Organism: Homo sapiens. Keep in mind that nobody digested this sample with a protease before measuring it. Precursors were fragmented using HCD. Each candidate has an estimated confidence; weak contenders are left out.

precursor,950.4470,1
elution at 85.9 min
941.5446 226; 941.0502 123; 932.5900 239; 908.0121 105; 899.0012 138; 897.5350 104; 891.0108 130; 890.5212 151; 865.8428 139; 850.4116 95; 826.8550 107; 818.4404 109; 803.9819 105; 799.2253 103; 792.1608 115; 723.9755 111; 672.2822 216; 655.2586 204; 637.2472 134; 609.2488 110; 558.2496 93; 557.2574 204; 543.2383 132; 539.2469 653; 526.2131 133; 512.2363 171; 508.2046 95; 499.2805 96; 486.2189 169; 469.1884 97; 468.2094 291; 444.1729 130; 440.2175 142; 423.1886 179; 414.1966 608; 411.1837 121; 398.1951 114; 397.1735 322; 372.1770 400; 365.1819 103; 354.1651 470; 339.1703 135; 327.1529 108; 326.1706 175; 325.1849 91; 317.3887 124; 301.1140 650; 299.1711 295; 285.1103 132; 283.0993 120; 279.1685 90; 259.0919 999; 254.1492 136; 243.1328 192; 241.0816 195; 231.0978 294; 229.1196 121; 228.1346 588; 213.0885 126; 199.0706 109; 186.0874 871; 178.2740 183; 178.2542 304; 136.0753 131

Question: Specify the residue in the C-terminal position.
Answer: Phenylalanine (F).

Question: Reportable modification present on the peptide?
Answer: No reportable modification.

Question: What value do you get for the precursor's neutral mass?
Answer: Neutral mass: 949.440 Da; formula: (m/z − 1.00728) × 1.

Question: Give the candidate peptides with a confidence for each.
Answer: EELNADLF [99%]

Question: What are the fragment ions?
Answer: 279.17 -> y2, 259.09 -> b2, 372.18 -> b3, 486.22 -> b4, 557.26 -> b5, 672.28 -> b6, 468.21 -> b4-H2O, 469.19 -> b4-NH3, 539.25 -> b5-H2O, 655.26 -> b6-NH3, 231.10 -> a2, 299.17 -> LNA internal, 301.11 -> NAD internal, 414.20 -> LNAD internal

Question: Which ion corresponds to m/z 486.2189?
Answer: Ion b4 is the peak at m/z 486.2189: the first 4 residues (EELN), charge 1+.

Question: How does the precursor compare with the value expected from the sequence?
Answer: Calculated m/z: 950.4466; error: +0.5 ppm.